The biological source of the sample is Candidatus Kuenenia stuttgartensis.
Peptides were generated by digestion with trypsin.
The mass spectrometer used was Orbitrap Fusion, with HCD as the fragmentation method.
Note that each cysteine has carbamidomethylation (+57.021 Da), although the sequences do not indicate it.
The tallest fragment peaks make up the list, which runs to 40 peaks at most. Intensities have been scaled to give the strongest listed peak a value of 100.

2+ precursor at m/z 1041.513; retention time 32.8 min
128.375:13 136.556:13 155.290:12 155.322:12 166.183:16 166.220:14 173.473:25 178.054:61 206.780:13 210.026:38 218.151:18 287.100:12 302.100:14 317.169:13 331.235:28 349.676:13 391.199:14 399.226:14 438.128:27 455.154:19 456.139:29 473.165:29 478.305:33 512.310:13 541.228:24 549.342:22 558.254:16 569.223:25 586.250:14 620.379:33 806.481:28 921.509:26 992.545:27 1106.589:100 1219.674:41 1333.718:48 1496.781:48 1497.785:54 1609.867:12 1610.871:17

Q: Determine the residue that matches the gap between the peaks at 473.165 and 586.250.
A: They sit 113.085 apart, and that matches leucine or isoleucine (L/I) (residue mass 113.084).

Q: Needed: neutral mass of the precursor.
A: (m/z − 1.00728) × 2 = 2081.011 Da.

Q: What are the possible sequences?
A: GNDGEIYNINADSVAAFLAK (high)

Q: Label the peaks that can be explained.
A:
mz,ion
1106.589,y11+
1497.785,y14+ M+1
1333.718,y13+
1496.781,y14+
1219.674,y12+
620.379,y6+
478.305,y4+
456.139,b5-NH3+
473.165,b5+
331.235,y3+
806.481,y8+
992.545,y10+
921.509,y9+
569.223,b6-NH3+
549.342,y5+
455.154,b5-H2O+
218.151,y2+
1610.871,y15+ M+1
558.254,a6+
586.250,b6+
302.100,int. DGE
391.199,int. IYN
287.100,b3+
1609.867,y15+

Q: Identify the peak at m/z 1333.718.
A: The peak at m/z 1333.718 comes from y13+, that is, the last 13 residues (NINADSVAAFLAK), charge 1+.

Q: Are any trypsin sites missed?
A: Zero missed sites.

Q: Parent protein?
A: Acetylglutamate kinase (argB, Q1PX84, Kuenenia stuttgartiensis), residues 206 to 225.

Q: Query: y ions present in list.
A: y2, y3, y4, y5, y6, y8, y9, y10, y11, y12, y13, y14 and y15.